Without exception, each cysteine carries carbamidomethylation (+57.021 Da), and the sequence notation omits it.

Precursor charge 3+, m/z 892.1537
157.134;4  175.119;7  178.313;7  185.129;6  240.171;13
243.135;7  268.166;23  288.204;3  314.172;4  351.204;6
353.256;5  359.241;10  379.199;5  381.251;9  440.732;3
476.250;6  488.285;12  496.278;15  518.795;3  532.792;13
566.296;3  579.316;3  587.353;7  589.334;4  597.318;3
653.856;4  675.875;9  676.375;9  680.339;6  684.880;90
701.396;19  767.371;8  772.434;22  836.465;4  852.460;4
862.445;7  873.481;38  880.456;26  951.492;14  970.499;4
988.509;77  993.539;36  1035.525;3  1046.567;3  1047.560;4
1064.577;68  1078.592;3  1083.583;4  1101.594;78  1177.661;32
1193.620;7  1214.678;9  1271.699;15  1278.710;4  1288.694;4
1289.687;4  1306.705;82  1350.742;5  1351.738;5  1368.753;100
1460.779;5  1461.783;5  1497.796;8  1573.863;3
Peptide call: LDLSHNSLLALEPGILDTANVEALR (99%)
PTMs: none
Monoisotopic mass: 2673.4337 Da
Error: +2.1 ppm
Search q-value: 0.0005
From protein: Vasorin (VASN, Q6EMK4)
Organism: Homo sapiens
Cleavage: one end was not made by the enzyme
Order not fixed by the main ion series: L1-H5
Assigned peaks:
157.134;4 [internal-LA-CO]  175.119;7 [y1]  178.313;7 [unknown]  185.129;6 [internal-LA]  240.171;13 [unknown]
243.135;7 [internal-LE]  268.166;23 [internal-PGI]  288.204;3 [y2]  314.172;4 [internal-ALE]  351.204;6 [y6²⁺]
353.256;5 [unknown]  359.241;10 [y3]  379.199;5 [unknown]  381.251;9 [internal-PGIL]  440.732;3 [b8²⁺]
476.250;6 [unknown]  488.285;12 [y4]  496.278;15 [internal-PGILD]  518.795;3 [unknown]  532.792;13 [b10²⁺]
566.296;3 [b5]  579.316;3 [unknown]  587.353;7 [y5]  589.334;4 [b11²⁺]  597.318;3 [unknown]
653.856;4 [b12²⁺]  675.875;9 [y13-H2O²⁺]  676.375;9 [y13-H2O²⁺+i]  680.339;6 [b6]  684.880;90 [y13²⁺]
701.396;19 [y6]  767.371;8 [b7]  772.434;22 [y7]  836.465;4 [unknown]  852.460;4 [a8]
862.445;7 [b8-H2O]  873.481;38 [y8]  880.456;26 [b8]  951.492;14 [unknown]  970.499;4 [y9-H2O]
988.509;77 [y9]  993.539;36 [b9]  1035.525;3 [unknown]  1046.567;3 [b10-H2O]  1047.560;4 [b10-NH3]
1064.577;68 [b10]  1078.592;3 [unknown]  1083.583;4 [y10-H2O]  1101.594;78 [y10]  1177.661;32 [b11]
1193.620;7 [unknown]  1214.678;9 [y11]  1271.699;15 [y12]  1278.710;4 [a12]  1288.694;4 [b12-H2O]
1289.687;4 [b12-NH3]  1306.705;82 [b12]  1350.742;5 [y13-H2O]  1351.738;5 [y13-NH3]  1368.753;100 [y13]
1460.779;5 [b14]  1461.783;5 [b14+i]  1497.796;8 [y14]  1573.863;3 [b15]

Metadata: The analysed material came from Homo sapiens. Experimental condition: method: Orbitrap Fusion Lumos, trypsin digest, EThcD. Digestion enzyme: trypsin. Spectra were acquired by HCD fragmentation.